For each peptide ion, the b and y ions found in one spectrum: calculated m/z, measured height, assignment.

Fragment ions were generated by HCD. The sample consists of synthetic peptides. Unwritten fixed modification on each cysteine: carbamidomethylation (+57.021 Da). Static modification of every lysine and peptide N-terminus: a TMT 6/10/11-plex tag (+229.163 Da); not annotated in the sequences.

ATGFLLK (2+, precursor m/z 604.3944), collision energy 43
907.581[26] [y6]
832.513[25] [b6]
806.534[21] [y5]
749.512[12] [y4]
719.429[65] [b5]
606.345[100] [b4]
602.444[31] [y3]
489.360[59] [y2]
459.276[44] [b3]
402.255[28] [b2]
376.276[94] [y1]
301.207[73] [b1]

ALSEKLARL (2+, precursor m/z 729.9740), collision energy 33
1171.745[4] [b7]
1158.741[20] [y8]
1100.708[3] [b6]
1045.657[16] [y7]
987.624[4] [b5]
958.625[3] [y6]
829.582[16] [y5]
664.427[100] [b8^2]
630.366[20] [b4]
586.376[9] [b7^2]
579.874[9] [y8^2]
550.858[5] [b6^2]
523.332[4] [y7^2]
501.323[7] [b3]
494.316[3] [b5^2]
472.324[5] [y4]
415.295[13] [y5^2]
414.291[22] [b2]
359.240[8] [y3]
301.207[37] [b1]
288.203[7] [y2]

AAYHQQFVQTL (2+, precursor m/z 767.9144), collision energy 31
1174.621[10] [b8]
1075.552[9] [b7]
928.484[14] [b6]
800.425[18] [b5]
702.367[2] [b10^2]
672.367[31] [b4]
651.843[27] [b9^2]
587.814[38] [b8^2]
538.280[92] [b7^2]
535.308[16] [b3]
464.746[100] [b6^2]
400.716[37] [b5^2]
372.244[5] [b2]
361.208[5] [y3]
301.207[2] [b1]
233.150[5] [y2]
132.102[6] [y1]

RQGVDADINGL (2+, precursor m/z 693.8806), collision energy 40
971.511[15] [b7]
856.484[1] [b6]
785.447[8] [b5]
670.420[1] [b4]
628.333[3] [b10^2]
599.823[6] [b9^2]
542.801[3] [b8^2]
486.259[100] [b7^2]
428.746[5] [b6^2]
393.227[55] [b5^2]
386.271[4] [b1]
303.166[1] [y3]
189.123[6] [y2]
132.102[4] [y1]